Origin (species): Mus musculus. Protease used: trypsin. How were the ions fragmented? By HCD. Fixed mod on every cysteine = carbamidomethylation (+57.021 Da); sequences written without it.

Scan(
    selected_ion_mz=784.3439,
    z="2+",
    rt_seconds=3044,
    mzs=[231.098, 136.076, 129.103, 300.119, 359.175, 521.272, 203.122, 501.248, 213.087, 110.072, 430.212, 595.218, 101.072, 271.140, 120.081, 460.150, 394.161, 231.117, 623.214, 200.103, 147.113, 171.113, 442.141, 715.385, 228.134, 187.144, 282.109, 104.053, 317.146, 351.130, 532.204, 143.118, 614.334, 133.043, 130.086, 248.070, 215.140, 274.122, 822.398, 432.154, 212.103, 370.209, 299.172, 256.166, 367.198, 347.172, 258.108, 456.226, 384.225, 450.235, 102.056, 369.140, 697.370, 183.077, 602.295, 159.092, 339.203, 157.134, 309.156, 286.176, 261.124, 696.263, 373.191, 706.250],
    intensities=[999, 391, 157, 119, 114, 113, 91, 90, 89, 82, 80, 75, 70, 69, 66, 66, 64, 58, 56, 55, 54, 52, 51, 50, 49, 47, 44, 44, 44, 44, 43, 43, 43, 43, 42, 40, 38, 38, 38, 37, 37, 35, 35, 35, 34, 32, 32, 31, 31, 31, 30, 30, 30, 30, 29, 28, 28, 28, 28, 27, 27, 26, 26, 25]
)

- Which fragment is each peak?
  * 231.098 = y2 +PD
* 394.161 = y3 +Y
* 231.117 = b2 +MV
* 359.175 = b3 +Q
* 430.212 = b4 +A
* 501.248 = b5 +A
* 614.334 = b6 +L
* 715.385 = b7 +T
* 213.087 = y2-H2O
* 623.214 = y5-H2O
* 697.370 = b7-H2O
* 203.122 = a2
* 187.144 = internal-LT-CO
* 200.103 = internal-QA
* 215.140 = internal-LT
* 228.134 = internal-VQ
* 248.070 = internal-SC
* 256.166 = internal-AAL
* 261.124 = internal-YP
* 271.140 = internal-QAA
* 282.109 = internal-PDS-H2O
* 286.176 = internal-ALT
* 299.172 = internal-VQA
* 300.119 = internal-PDS
* 370.209 = internal-VQAA
* 384.225 = internal-QAAL
* 460.150 = internal-PDSC
* 101.072 = imm(Q)
* 104.053 = imm(M)
* 133.043 = imm(C(cam))
* 136.076 = imm(Y)

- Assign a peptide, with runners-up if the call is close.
  MVQAALTPDSCYPD - 99%

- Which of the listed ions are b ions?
  b2, b3, b4, b5, b6 and b7.

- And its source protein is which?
  Immunoglobulin J chain (Jchain, P01592), residues 146 to 159.

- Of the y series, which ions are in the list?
  y2 and y3.